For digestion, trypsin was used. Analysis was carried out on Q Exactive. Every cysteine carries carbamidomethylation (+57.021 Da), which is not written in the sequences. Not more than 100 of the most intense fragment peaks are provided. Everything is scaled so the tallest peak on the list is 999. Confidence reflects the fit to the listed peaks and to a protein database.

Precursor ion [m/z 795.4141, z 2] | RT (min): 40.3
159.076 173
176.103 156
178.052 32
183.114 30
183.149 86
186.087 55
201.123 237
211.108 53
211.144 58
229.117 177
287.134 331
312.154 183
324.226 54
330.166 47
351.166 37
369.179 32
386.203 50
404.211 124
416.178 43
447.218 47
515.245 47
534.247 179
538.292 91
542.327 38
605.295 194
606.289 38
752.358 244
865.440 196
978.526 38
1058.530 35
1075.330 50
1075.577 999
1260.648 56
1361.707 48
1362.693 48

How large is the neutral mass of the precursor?
Computed: 1588.814 Da. Method: (m/z − 1.00728) × 2.

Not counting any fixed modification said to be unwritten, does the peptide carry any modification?
No, none.

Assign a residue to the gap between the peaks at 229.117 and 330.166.
gap=101.049; residue=threonine (T); residue mass=101.048

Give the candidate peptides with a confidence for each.
EVTGQPILFASNGEK, probability 99%

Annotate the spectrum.
ion	m/z
internal TG	159.076
internal PI-CO	183.149
internal GQ	186.087
a2	201.123
b2-H2O	211.108
internal PI	211.144
b2	229.117
internal TGQ	287.134
b3-H2O	312.154
internal PIL	324.226
b3	330.166
b4-H2O	369.179
internal VTGQ	386.203
y4	447.218
b5	515.245
y5	534.247
y10 2+	538.292
y6	605.295
y7	752.358
y8	865.440
y9	978.526
y10	1075.577
y12	1260.648
y13	1361.707

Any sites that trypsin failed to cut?
Zero missed sites.